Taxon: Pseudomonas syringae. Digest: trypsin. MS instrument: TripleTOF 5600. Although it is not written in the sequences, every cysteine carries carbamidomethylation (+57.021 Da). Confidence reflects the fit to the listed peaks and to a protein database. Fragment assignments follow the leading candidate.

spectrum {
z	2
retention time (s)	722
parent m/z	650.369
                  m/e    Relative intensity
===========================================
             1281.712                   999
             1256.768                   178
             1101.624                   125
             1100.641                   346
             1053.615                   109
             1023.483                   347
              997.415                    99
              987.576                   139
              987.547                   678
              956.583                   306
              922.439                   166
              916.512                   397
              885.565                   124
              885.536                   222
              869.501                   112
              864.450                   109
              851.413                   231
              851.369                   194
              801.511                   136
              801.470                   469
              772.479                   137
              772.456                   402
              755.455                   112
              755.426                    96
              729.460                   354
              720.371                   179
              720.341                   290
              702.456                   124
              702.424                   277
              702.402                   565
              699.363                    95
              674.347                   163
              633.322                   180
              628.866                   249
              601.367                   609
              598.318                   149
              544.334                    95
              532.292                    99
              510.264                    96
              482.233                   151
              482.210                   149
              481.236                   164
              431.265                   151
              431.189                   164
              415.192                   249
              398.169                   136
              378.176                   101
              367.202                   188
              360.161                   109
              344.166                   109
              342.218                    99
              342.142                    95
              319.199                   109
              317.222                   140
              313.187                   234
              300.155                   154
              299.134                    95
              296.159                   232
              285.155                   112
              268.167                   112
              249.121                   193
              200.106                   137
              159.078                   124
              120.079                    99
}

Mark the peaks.
319.199 -> y3, 702.424 -> y7, 801.470 -> y8, 916.512 -> y9, 987.547 -> y10, 1100.641 -> y11, 200.106 -> b2, 313.187 -> b3, 598.318 -> b6, 296.159 -> b3-NH3, 367.202 -> b4-NH3, 481.236 -> b5-H2O, 482.233 -> b5-NH3, 864.450 -> b9-H2O, 285.155 -> int GLN, 300.155 -> int LAD

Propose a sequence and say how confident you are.
QALADVGLNVTAK [almost certain]